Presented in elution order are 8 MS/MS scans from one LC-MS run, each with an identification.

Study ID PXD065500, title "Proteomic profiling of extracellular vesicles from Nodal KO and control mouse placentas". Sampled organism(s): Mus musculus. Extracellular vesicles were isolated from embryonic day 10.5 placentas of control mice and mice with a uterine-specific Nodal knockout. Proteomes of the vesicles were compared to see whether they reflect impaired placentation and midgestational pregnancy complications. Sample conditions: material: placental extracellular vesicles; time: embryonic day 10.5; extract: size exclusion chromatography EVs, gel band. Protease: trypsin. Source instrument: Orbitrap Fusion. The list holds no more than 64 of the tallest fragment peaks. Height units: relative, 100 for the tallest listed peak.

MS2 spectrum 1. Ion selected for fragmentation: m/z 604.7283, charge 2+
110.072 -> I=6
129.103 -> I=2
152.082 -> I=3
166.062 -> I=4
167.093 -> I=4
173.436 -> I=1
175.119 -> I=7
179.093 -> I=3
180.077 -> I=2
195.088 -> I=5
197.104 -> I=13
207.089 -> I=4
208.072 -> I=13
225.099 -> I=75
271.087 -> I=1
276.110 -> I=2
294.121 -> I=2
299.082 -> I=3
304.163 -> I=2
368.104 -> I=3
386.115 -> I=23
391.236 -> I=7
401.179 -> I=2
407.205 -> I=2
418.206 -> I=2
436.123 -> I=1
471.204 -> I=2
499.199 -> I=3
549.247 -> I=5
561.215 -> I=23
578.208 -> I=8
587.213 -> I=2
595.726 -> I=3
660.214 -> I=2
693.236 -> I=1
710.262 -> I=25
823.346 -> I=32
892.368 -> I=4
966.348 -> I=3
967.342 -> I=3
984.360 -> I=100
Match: SHC[+58.0055]IC[+58.0055]MNER, probability 90%
Peak identities: 110.07 = immonium H | 175.12 = y1 | 197.10 = a2 | 207.09 = b2-H2O | 225.10 = b2 | 271.09 = internal-HC[+58.0055]-CO | 299.08 = internal-HC[+58.0055] | 304.16 = y2 | 368.10 = b3-H2O | 386.12 = b3 | 401.18 = y3-NH3 | 418.21 = y3 | 436.12 = internal-C[+58.0055]IC[+58.0055] | 471.20 = a4 | 499.20 = b4 | 549.25 = y4 | 561.22 = y8²⁺ | 595.73 = prec-H2O²⁺ | 660.21 = b5 | 693.24 = y5-NH3 | 710.26 = y5 | 823.35 = y6 | 966.35 = y7-H2O | 967.34 = y7-NH3 | 984.36 = y7

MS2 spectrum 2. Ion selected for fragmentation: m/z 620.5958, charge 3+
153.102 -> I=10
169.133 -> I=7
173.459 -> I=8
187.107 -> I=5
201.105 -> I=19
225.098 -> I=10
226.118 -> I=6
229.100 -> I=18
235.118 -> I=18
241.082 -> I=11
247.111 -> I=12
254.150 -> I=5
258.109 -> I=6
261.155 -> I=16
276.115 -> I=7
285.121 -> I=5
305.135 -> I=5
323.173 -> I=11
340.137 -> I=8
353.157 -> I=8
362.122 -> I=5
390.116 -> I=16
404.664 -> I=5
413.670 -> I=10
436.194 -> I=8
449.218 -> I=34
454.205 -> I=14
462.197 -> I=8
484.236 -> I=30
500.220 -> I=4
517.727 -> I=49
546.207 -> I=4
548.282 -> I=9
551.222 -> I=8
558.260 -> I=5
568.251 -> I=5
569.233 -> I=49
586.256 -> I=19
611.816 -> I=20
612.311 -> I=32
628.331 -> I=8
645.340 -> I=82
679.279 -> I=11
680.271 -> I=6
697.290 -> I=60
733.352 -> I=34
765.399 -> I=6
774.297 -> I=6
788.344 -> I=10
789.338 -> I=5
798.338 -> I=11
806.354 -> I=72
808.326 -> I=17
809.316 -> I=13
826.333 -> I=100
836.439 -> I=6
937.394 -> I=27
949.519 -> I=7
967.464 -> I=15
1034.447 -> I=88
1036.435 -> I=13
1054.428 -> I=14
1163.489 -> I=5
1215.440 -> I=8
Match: HSQTDQEPMC[+58.0055]PVGMNK, probability 90%
Peak identities: 201.11 = internal-PM-CO | 225.10 = b2 | 229.10 = internal-PM | 254.15 = internal-PVG | 258.11 = internal-QE | 261.16 = y2 | 276.12 = b5-H2O²⁺ | 285.12 = b5²⁺ | 323.17 = y6²⁺ | 353.16 = b3 | 390.12 = internal-PMC[+58.0055] | 404.66 = b7-H2O²⁺ | 413.67 = b7²⁺ | 436.19 = b4-H2O | 449.22 = y4 | 454.21 = b4 | 462.20 = b8²⁺ | 517.73 = y9²⁺ | 548.28 = y5 | 551.22 = b5-H2O | 569.23 = b5 | 645.34 = y6 | 679.28 = b6-H2O | 680.27 = b6-NH3 | 697.29 = b6 | 798.34 = a7 | 806.35 = y7 | 808.33 = b7-H2O | 809.32 = b7-H2O+i | 826.33 = b7 | 937.39 = y8 | 1034.45 = y9 | 1054.43 = b9 | 1163.49 = y10 | 1215.44 = b10

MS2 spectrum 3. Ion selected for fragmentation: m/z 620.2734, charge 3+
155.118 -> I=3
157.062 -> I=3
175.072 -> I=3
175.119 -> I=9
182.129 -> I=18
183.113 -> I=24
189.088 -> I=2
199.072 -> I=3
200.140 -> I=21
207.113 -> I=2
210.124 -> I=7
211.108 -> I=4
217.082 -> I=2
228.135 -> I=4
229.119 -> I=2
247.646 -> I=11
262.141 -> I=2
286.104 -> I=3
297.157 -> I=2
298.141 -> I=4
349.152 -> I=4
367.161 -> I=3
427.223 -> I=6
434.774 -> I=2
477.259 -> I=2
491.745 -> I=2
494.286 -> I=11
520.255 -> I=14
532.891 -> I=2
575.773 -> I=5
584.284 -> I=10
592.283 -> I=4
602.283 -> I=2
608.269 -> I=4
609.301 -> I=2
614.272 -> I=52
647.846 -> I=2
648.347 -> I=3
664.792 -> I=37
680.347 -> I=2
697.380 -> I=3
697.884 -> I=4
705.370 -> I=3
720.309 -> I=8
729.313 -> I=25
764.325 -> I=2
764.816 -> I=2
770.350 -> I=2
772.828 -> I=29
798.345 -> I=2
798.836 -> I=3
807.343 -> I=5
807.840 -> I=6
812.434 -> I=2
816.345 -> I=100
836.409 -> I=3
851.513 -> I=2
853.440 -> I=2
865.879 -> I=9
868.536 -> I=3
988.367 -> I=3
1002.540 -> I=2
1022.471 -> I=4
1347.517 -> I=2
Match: QVSSEC[+58.0055]QGEMLDYRR, probability 90%
Peak identities: 157.06 = internal-SS-H2O | 175.07 = internal-SS | 175.12 = y1 | 189.09 = internal-SE-CO | 199.07 = internal-SE-H2O | 200.14 = a2 | 210.12 = b2-H2O | 211.11 = b2-NH3 | 217.08 = internal-SE | 228.14 = b2 | 229.12 = internal-LD | 247.65 = y3²⁺ | 297.16 = b3-H2O | 298.14 = b3-NH3 | 427.22 = y6²⁺ | 477.26 = y3-NH3 | 491.75 = y7²⁺ | 494.29 = y3 | 520.26 = y8²⁺ | 575.77 = y9-NH3²⁺ | 584.28 = y9²⁺ | 592.28 = y4-NH3 | 614.27 = prec-H2O³⁺ | 664.79 = y10²⁺ | 705.37 = y5-NH3 | 720.31 = y11-H2O²⁺ | 729.31 = y11²⁺ | 772.83 = y12²⁺ | 807.34 = y13-H2O²⁺ | 807.84 = y13-NH3²⁺ | 816.35 = y13²⁺ | 836.41 = y6-NH3 | 853.44 = y6 | 865.88 = y14²⁺ | 988.37 = b9-H2O | 1022.47 = y8-NH3 | 1347.52 = b12-H2O

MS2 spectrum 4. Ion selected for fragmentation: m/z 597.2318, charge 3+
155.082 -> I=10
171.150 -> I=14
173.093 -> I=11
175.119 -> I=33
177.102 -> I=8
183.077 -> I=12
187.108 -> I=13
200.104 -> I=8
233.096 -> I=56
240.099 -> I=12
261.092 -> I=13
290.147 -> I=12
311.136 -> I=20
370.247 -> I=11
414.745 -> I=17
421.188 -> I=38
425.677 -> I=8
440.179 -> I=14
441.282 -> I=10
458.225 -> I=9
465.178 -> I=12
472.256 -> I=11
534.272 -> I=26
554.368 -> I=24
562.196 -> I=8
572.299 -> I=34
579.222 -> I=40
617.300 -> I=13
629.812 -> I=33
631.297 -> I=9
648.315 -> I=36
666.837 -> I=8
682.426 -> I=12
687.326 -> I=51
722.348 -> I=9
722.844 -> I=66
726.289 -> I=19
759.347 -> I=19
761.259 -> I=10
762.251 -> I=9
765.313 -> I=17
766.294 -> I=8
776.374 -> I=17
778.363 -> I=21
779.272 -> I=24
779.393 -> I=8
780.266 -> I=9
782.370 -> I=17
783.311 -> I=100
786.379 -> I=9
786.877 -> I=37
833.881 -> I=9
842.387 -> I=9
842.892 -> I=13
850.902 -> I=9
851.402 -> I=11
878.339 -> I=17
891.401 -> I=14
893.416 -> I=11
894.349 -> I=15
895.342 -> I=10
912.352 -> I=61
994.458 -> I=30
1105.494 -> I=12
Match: C[+58.0055]VC[+58.0055]KDNVEGFNC[+58.0055]ER, probability 90%
Peak identities: 175.12 = y1 | 233.10 = y3²⁺ | 261.09 = b2 | 465.18 = y3 | 562.20 = y4-NH3 | 579.22 = y4 | 726.29 = y5 | 761.26 = b6-H2O | 762.25 = b6-NH3 | 765.31 = y12²⁺ | 766.29 = y6-NH3 | 779.27 = b6 | 780.27 = b6+i | 783.31 = y6 | 878.34 = b7 | 894.35 = y7-H2O | 895.34 = prec²⁺ | 912.35 = y7
Likely co-fragmented peptide: EAQEVKDVDQNLMDR, 3+, precursor 597.28. Ions: 290.15 = y2 | 421.19 = y3 | 534.27 = y4 | 648.32 = y5 | 776.37 = y6 | 891.40 = y7 | 1105.49 = y9

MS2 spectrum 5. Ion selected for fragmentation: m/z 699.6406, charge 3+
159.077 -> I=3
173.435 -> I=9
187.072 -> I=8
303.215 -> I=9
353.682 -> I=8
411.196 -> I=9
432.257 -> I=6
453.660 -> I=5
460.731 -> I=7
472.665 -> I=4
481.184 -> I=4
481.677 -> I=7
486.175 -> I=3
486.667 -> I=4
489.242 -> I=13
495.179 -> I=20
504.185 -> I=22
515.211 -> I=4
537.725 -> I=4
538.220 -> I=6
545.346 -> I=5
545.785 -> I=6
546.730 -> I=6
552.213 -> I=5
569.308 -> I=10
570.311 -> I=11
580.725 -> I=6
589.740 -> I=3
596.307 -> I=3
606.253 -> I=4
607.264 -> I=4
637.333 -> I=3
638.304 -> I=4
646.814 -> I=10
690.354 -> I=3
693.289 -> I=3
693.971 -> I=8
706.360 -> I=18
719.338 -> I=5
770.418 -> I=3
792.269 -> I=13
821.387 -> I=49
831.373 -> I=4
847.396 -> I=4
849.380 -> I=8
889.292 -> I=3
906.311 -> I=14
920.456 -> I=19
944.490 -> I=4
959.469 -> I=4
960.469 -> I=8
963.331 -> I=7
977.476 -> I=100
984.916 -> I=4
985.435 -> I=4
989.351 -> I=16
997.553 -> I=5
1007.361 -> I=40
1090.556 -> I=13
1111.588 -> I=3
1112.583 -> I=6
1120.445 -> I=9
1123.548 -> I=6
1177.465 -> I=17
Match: TC[+58.0055]RC[+58.0055]PDNTLGVDC[+58.0055]IERK, probability 90%
Peak identities: 303.22 = y2 | 353.68 = y5²⁺ | 411.20 = y6²⁺ | 432.26 = y3 | 453.66 = b7²⁺ | 460.73 = y7²⁺ | 489.24 = y8²⁺ | 495.18 = b8-H2O²⁺ | 504.19 = b8²⁺ | 545.35 = y4 | 545.79 = y9²⁺ | 552.21 = b9-NH3²⁺ | 580.73 = b10-NH3²⁺ | 596.31 = y10²⁺ | 693.97 = prec-NH3³⁺ | 706.36 = y5 | 792.27 = b6 | 821.39 = y6 | 889.29 = b7-NH3 | 906.31 = b7 | 920.46 = y7 | 959.47 = y8-H2O | 977.48 = y8 | 989.35 = b8-H2O | 1007.36 = b8 | 1090.56 = y9 | 1120.45 = b9 | 1177.47 = b10

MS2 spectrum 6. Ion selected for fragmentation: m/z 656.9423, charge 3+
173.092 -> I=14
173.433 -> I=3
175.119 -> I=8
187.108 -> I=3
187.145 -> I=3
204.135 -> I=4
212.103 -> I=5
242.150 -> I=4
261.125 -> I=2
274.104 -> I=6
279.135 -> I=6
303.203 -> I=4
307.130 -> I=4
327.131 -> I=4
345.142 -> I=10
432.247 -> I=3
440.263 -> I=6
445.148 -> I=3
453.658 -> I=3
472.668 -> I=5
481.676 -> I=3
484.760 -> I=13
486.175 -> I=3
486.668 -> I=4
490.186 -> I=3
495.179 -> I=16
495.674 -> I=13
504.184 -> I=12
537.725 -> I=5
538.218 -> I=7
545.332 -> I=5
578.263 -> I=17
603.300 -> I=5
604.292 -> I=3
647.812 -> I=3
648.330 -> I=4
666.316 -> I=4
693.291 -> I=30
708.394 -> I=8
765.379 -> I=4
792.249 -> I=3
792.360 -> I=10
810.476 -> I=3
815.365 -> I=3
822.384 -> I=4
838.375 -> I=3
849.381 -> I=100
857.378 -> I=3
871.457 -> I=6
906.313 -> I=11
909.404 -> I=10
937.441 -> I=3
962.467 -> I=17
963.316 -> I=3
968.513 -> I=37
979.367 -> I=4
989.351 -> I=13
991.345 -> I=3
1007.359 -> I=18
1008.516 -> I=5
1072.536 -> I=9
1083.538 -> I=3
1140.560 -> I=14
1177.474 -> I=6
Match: TC[+58.0055]RC[+58.0055]PDNTLGVDC[+58.0055]IER, probability 90%
Peak identities: 175.12 = y1 | 327.13 = internal-PDN | 445.15 = b7-NH3²⁺ | 453.66 = b7²⁺ | 495.18 = b8-H2O²⁺ | 495.67 = b8-NH3²⁺ | 504.18 = b8²⁺ | 578.26 = y4 | 693.29 = y5 | 792.36 = y6 | 849.38 = y7 | 906.31 = b7 | 962.47 = y8 | 979.37 = a8 | 989.35 = b8-H2O | 1007.36 = b8 | 1177.47 = b10
Likely co-fragmented peptide: ATGDPYYLEVGK, 2+, precursor 656.83. Ions: 173.09 = b2 | 204.14 = y2 | 303.20 = y3 | 345.14 = b4 | 432.25 = y4 | 545.33 = y5 | 708.39 = y6 | 871.46 = y7 | 968.51 = y8 | 1083.54 = y9 | 1140.56 = y10

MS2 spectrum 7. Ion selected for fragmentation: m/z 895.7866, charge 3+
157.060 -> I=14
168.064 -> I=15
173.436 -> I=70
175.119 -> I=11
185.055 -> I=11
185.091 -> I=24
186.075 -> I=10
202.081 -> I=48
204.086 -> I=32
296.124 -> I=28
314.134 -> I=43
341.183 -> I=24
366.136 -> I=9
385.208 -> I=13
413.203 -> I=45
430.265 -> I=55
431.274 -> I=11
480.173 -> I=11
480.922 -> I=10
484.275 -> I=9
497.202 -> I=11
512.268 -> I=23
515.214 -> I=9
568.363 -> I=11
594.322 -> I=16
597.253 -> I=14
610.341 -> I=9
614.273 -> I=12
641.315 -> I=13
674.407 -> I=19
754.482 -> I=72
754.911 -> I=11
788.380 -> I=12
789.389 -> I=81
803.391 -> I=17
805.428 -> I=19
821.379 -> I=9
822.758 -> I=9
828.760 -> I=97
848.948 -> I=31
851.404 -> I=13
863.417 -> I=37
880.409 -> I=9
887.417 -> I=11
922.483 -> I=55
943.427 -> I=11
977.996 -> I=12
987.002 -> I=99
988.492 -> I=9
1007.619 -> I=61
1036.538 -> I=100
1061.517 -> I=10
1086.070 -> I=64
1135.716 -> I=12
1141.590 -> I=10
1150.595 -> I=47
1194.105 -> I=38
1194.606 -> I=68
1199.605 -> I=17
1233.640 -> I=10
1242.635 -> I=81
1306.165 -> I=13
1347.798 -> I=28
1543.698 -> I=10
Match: SNPSEVVEFSTC[+58.0055]PDKPGVPVKPSVK, probability 90%
Peak identities: 185.06 = b2-NH3 | 185.09 = internal-PS | 202.08 = b2 | 296.12 = internal-PSE-H2O | 314.13 = internal-PSE | 341.18 = internal-PDK | 413.20 = internal-PSEV | 430.27 = y4 | 431.27 = y4+i | 497.20 = b5-H2O | 512.27 = internal-PSEVV | 515.21 = b5 | 568.36 = y11²⁺ | 594.32 = internal-PDKPGV | 597.25 = b6-NH3 | 614.27 = b6 | 641.32 = internal-PSEVVE | 674.41 = y13²⁺ | 754.48 = y7 | 754.91 = y14²⁺ | 805.43 = y15²⁺ | 828.76 = y23³⁺ | 848.95 = y16²⁺ | 922.48 = y17²⁺ | 978.00 = y18-H2O²⁺ | 987.00 = y18²⁺ | 1007.62 = y10 | 1036.54 = y19²⁺ | 1086.07 = y20²⁺ | 1135.72 = y11 | 1141.59 = y21-H2O²⁺ | 1150.60 = y21²⁺ | 1194.11 = y22²⁺ | 1194.61 = y22²⁺+i | 1233.64 = y23-H2O²⁺ | 1242.64 = y23²⁺ | 1347.80 = y13

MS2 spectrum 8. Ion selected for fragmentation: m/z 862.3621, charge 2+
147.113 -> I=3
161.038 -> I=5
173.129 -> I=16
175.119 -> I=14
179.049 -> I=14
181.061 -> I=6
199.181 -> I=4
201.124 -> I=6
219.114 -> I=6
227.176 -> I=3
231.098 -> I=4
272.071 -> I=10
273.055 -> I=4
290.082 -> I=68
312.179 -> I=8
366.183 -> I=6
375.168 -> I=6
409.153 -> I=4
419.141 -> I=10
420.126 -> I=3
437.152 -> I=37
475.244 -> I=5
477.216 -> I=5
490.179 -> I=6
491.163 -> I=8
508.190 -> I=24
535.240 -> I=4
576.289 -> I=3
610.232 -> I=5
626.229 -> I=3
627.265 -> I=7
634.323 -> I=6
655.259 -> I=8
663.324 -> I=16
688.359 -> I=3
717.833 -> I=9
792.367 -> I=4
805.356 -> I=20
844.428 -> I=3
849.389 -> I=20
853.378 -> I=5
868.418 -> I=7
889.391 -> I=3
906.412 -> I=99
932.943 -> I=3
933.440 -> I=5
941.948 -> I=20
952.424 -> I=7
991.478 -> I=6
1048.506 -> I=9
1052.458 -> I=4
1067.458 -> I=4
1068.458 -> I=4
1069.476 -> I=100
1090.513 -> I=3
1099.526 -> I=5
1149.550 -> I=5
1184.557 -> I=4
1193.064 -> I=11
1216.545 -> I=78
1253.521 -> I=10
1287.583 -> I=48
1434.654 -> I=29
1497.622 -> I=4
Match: C[+58.0055]QFAFYGGESTYHR, probability 90%
Peak identities: 175.12 = y1 | 219.11 = internal-FA | 272.07 = b2-H2O | 273.06 = b2-NH3 | 290.08 = b2 | 312.18 = y2 | 366.18 = internal-FAF | 409.15 = a3 | 419.14 = b3-H2O | 420.13 = b3-NH3 | 437.15 = b3 | 475.24 = y3 | 490.18 = b4-H2O | 491.16 = b4-NH3 | 508.19 = b4 | 535.24 = y9²⁺ | 576.29 = y4 | 627.27 = a5 | 655.26 = b5 | 663.32 = y5 | 717.83 = y12²⁺ | 792.37 = y6 | 849.39 = y7 | 889.39 = y8-NH3 | 906.41 = y8 | 1052.46 = y9-NH3 | 1069.48 = y9 | 1216.55 = y10 | 1287.58 = y11 | 1434.65 = y12